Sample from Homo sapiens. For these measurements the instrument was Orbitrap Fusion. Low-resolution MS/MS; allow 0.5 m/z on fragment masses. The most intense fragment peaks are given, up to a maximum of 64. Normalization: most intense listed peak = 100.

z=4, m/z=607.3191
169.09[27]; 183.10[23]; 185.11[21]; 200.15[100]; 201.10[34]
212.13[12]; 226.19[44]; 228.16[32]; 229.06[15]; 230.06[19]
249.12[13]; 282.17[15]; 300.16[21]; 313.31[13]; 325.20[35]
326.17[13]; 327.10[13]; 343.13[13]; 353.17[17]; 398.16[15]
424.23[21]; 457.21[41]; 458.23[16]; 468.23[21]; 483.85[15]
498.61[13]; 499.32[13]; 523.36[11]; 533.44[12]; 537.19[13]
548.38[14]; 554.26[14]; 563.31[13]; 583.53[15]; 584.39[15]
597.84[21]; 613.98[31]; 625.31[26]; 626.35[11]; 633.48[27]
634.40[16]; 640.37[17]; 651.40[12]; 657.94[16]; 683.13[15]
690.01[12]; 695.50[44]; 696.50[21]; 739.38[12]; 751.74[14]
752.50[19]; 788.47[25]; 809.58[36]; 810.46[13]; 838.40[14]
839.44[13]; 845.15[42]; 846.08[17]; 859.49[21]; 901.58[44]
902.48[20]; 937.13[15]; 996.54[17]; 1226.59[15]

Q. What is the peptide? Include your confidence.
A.
#1 NIDNPALADIYTEHAHQVVVAK[+8.0142]: 0.99

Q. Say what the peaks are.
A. 200.15 a2; 226.19 y2; 228.16 b2; 325.20 y3; 343.13 b3; 424.23 y4; 457.21 b4; 458.23 b4 13C; 523.36 y5; 537.19 b5-17; 554.26 b5; 613.98 y11^2; 625.31 b6; 626.35 b6 13C; 651.40 y6; 695.50 y12^2; 788.47 y7; 809.58 y14^2; 845.15 y15^2; 859.49 y8; 901.58 y16^2; 937.13 y17^2; 996.54 y9; 1226.59 y11

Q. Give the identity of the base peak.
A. Peak m/z 200.15 -> a2: the first 2 residues (NI), charge 1+, minus CO.

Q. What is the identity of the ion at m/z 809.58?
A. Peak m/z 809.58 -> y14^2: the last 14 residues (DIYTEHAHQVVVAK), charge 2+.